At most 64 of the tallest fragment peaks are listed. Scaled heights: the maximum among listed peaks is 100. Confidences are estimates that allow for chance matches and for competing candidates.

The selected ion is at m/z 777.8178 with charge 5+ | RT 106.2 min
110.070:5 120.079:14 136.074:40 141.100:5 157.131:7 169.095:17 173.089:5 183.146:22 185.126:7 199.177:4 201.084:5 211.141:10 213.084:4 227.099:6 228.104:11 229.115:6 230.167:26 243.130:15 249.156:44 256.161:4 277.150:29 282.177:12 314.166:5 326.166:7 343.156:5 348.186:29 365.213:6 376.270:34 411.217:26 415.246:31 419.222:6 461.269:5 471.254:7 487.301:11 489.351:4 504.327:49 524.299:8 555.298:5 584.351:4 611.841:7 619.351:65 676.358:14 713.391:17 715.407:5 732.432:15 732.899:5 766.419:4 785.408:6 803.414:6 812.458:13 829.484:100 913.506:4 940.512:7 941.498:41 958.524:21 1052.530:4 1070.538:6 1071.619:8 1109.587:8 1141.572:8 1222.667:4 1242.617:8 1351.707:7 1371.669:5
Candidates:
1. YIAIASTTVETAEPEK[TMT6plex]EVEPALELLEPIDQK[TMT6plex] (prob. 90%)
Elemental formula: C169[13C]8H288N36[15N]2O58
Calculated mass: 3884.0964 Da
Matched intensity: 82%
Cleavages seen: 9 of 30
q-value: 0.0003
Source protein: Rab GDP dissociation inhibitor alpha (Gdi1, P50396)
Protein positions: 349-379
Organism: Mus musculus
Precursor neutral mass: 3884.053 Da
Marked peaks: 136.074: imm Y, 141.100: internal-PA-CO, 157.131: internal-IA-CO, 169.095: internal-PA, 173.089: internal-TA, 183.146: internal-PI-CO, 185.126: internal-IA, 201.084: internal-AE, 211.141: internal-PI, 227.099: internal-EP, 229.115: internal-VE, 230.167: intact tag, 243.130: internal-LE, 249.156: a2, 256.161: internal-AIA, 277.150: b2, 282.177: internal-PAL, 314.166: internal-ALE, 326.166: internal-VEP, 348.186: b3, 376.270: y1, 411.217: internal-EPAL, 415.246: y5^2+, 461.269: b4, 471.254: y6-NH3^2+, 487.301: y2-NH3, 504.327: y2, 524.299: internal-PALEL, 584.351: internal-PEK[TMT6plex], 619.351: y3, 713.391: internal-EPEK[TMT6plex], 715.407: y4-NH3, 732.432: y4, 803.414: b8-H2O, 812.458: y5-NH3, 829.484: y5, 940.512: y6-H2O, 941.498: y6-NH3, 958.524: y6

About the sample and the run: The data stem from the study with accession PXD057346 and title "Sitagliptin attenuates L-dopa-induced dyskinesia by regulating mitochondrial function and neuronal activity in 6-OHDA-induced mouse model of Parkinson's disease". The sample comes from Mus musculus. Sample details: run type: fraction series; material: striatum; mixed conditions: vehicle + L-dopa and sitagliptin + L-dopa; fraction: fraction 09. The protease used was trypsin. Peptides were fragmented with HCD and the spectra were recorded on Orbitrap Exploris 240.